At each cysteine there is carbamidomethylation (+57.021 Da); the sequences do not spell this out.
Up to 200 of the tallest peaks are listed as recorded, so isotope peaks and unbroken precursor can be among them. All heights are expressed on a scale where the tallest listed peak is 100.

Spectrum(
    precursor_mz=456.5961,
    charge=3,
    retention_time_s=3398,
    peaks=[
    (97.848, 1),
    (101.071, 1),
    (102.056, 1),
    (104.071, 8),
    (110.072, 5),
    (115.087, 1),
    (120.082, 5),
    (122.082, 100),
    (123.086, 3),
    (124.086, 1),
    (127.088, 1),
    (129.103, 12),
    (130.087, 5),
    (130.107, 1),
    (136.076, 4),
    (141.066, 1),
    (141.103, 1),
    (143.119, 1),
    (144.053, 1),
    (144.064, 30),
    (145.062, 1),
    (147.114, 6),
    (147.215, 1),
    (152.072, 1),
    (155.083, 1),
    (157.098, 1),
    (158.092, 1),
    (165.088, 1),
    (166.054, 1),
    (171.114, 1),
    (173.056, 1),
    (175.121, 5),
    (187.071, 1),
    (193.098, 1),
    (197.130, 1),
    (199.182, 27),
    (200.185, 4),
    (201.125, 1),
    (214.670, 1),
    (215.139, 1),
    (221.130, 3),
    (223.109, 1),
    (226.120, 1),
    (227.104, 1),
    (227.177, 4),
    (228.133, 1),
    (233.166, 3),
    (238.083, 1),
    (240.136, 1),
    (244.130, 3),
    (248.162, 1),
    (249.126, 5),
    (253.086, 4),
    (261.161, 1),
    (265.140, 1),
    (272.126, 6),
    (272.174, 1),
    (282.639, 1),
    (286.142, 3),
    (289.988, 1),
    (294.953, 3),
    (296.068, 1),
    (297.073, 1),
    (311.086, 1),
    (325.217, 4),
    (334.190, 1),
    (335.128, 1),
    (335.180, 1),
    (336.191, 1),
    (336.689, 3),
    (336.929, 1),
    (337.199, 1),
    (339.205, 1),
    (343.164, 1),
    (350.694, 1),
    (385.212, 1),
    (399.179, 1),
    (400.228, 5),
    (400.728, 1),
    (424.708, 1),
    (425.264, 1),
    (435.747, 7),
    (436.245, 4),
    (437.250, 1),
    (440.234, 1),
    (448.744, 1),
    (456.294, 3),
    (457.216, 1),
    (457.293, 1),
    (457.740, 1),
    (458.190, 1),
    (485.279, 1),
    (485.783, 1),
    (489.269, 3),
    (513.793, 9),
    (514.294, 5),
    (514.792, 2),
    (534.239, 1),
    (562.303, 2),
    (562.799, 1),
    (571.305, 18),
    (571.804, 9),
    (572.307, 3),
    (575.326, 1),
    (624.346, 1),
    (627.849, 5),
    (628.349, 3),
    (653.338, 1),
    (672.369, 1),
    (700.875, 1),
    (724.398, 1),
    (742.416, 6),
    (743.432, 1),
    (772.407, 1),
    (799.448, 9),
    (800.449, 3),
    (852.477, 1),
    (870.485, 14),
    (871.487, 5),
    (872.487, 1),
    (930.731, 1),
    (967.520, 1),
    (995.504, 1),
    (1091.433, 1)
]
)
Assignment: LIDGVAGPRPGSTK
Match probability: 99%
Close rivals: -
Mods: none | Theoretical neutral mass: 1366.7569 Da | Precursor error: +7.0 ppm | Bond coverage: 9 of 13 | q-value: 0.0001 | Protein: Hemelipoglycoprotein, putative (IscW_ISCW012423, B7QGE2)
Matched peaks:
  147.114 y1
  248.162 y2
  489.269 y5
  799.448 y8
  400.228 y8 2+
  870.485 y9
  435.747 y9 2+
  485.279 y10 2+
  513.793 y11 2+
  571.305 y12 2+
  627.849 y13 2+
  227.177 b2
  129.103 y1-H2O
  130.087 y1-NH3
  852.477 y9-H2O
  562.303 y12-H2O 2+
  199.182 a2
  226.120 int AGP
  272.126 int DGV
  286.142 int IDG
  343.164 int DGVA
  385.212 int IDGV
  130.107 y1-H2O 13C
  200.185 a2 13C
  400.728 y8 2+ 13C
  436.245 y9 2+ 13C
  514.294 y11 2+ 13C
  514.792 y11 2+ 13C2
  562.799 y12-H2O 2+ 13C
  571.804 y12 2+ 13C
  572.307 y12 2+ 13C2
  628.349 y13 2+ 13C
  800.449 y8 13C
  871.487 y9 13C
  872.487 y9 13C2

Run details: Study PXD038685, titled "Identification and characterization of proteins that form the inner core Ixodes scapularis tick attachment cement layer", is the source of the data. Organisms in this study: Ixodes scapularis and Oryctolagus cuniculus. The study identifies proteins forming the inner core layer of Ixodes scapularis attachment cement, aiming to find targets whose disruption would prevent tick feeding. Cement was isolated by laser-capture microdissection from cryosections of rabbit skin biopsies at sites where adult female ticks had been attached for 6 h or 24 h, and proteins were identified by LC-MS/MS, with unfed tick mouthparts used for comparison. Cleavage enzyme: trypsin. Spectra were acquired on Q Exactive HF.